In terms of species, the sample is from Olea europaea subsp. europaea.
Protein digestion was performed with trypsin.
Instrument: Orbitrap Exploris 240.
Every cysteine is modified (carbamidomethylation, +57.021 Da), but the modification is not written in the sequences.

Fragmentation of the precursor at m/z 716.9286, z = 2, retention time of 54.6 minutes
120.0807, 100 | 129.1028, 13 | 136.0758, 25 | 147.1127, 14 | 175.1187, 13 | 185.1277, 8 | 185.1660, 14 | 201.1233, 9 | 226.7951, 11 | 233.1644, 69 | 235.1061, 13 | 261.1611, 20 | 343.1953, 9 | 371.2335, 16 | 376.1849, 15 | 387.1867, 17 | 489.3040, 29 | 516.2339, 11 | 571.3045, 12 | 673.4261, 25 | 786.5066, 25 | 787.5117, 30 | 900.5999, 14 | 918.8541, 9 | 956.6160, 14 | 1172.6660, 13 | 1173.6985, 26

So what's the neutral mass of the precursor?
The m/z less the proton mass (1.00728), all multiplied by 2, is 1431.843 Da.

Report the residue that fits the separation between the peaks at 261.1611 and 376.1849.
The residue matching the gap of 115.0238 is aspartate (D), residue mass 115.0269.

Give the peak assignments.
120.08 → imm(F)
233.16 → a2
489.30 → y4
673.43 → y6
786.51 → y7
261.16 → b2
387.19 → DTGI internal
371.23 → y3-NH3
376.18 → b3
147.11 → y1
956.62 → y9
129.10 → y1-H2O
343.20 → ITQ internal
185.13 → IA internal

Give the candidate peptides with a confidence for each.
1. LFDTGIIAITQLK [99%]